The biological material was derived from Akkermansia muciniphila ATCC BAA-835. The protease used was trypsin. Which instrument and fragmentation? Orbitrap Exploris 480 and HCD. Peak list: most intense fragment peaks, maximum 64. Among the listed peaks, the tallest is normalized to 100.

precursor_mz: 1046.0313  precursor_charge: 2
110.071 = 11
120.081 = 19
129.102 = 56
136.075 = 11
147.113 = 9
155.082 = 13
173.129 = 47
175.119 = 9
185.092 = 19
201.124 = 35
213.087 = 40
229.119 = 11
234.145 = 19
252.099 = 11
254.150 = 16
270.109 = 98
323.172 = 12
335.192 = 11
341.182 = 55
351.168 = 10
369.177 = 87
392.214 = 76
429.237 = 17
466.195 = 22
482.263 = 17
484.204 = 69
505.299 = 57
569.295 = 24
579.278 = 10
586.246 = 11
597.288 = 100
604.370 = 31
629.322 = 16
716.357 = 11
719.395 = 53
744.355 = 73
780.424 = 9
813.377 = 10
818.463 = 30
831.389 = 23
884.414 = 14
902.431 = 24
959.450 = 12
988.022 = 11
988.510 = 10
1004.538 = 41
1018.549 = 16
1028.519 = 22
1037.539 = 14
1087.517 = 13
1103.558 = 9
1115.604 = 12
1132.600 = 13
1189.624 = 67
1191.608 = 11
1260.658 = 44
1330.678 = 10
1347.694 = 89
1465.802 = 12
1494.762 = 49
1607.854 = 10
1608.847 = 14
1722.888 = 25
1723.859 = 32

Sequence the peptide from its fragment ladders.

The precursor appears at m/z 1046.0313 with charge 2+; its neutral mass is 2090.048 Da.

y series, C-terminal end first, starting from the mass of water plus a proton (19.018):
y1 147.113: +128.095 = K
y2 234.145: +87.032 = S
y3 335.192: +101.047 = T
y4 392.214: +57.022 = G
y5 505.299: +113.085 = L/I
y6 604.370: +99.071 = V
y7 719.395: +115.025 = D
y8 818.463: +99.068 = V
y9 1004.538: +186.075 = W
y10 1132.600: +128.062 = Q
y11 1189.624: +57.024 = G
y12 1260.658: +71.034 = A
y13 1347.694: +87.036 = S
y14 1494.762: +147.068 = F
y15 1607.854: +113.092 = L/I
Step from the last y ion to MH+: 483.20 = residues not identified by this step

Reading the b ions from the N-terminus, with a proton (1.007) as the start:
b2 213.087: +212.080 = a gap consistent with D + P
b3 270.109: +57.022 = G
b4 369.177: +99.068 = V
b5 484.204: +115.027 = D
b6 597.288: +113.084 = L/I
b7 744.355: +147.067 = F
b8 831.389: +87.034 = S
b9 902.431: +71.042 = A
b10 959.450: +57.019 = G
b11 1087.517: +128.067 = Q

Together the steps give <212.080>GVDLFSAGQWVDVLGTSK, with each open stretch written as its mass. L stands for leucine or isoleucine, which have the same mass.

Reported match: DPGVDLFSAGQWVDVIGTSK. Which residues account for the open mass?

The gap of 212.080 is DP, calculated 212.080.
Peptide mass: 2090.032 Da (calculated).

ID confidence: 90%
What each peak is:
Imm-F	120.081
y1-H2O	129.102
y1	147.113
internal-PG	155.082
a2	185.092
internal-DL-CO	201.124
b2	213.087
internal-DL	229.119
y2	234.145
b3-H2O	252.099
internal-PGV	254.150
b3	270.109
y3	335.192
a4	341.182
b4-H2O	351.168
b4	369.177
y4	392.214
b5-H2O	466.195
internal-PGVDL	482.263
b5	484.204
y5	505.299
a6	569.295
b6-H2O	579.278
b6	597.288
y6	604.370
a7	716.357
y7	719.395
b7	744.355
b8-H2O	813.377
y8	818.463
b8	831.389
b9-H2O	884.414
b9	902.431
b10	959.450
y19++	988.510
y9	1004.538
b11	1087.517
y10	1132.600
y11	1189.624
y12	1260.658
y13	1347.694
y14	1494.762
y15	1607.854
y15 M+1	1608.847